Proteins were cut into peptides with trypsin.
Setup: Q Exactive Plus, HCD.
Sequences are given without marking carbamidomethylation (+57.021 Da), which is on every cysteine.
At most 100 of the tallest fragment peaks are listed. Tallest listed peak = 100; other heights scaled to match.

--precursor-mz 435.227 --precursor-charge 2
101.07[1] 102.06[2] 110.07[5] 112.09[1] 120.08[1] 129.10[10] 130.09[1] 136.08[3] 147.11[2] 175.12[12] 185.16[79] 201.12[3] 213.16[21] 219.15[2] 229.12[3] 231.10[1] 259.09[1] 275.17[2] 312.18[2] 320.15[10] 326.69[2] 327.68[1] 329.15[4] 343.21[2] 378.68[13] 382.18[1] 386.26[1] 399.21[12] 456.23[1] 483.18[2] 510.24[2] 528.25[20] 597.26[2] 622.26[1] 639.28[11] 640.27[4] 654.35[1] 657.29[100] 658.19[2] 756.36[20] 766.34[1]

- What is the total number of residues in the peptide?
  7 amino acid residues.

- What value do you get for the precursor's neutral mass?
  Neutral mass = 2 × (m/z − 1.00728) = 868.439 Da.

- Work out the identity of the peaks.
  - imm(E), 102.06
- imm(H), 110.07
- imm(R-NH3), 112.09
- y1, 175.12
- a2, 185.16
- int. VE-CO, 201.12
- b2, 213.16
- int. VE, 229.12
- int. EE-CO, 231.10
- int. EE, 259.09
- y2, 312.18
- y5-H2O++, 320.15
- y5++, 329.15
- y6++, 378.68
- y3-NH3, 382.18
- y3, 399.21
- int. EESH, 483.18
- y4-H2O, 510.24
- y4, 528.25
- y5-H2O, 639.28
- y5-NH3, 640.27
- y5, 657.29
- y6, 756.36

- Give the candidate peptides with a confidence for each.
  LVEESHR
Match probability: 99%

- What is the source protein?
  Ubiquitin thioesterase OTU (AXG93_2528s1530, A0A176WNU7), residues 231 to 237; number of other genes with the same peptide: 1.

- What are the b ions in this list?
  b2.

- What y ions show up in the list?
  y1, y2, y3, y4, y5 and y6.

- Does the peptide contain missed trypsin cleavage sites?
  Zero missed sites.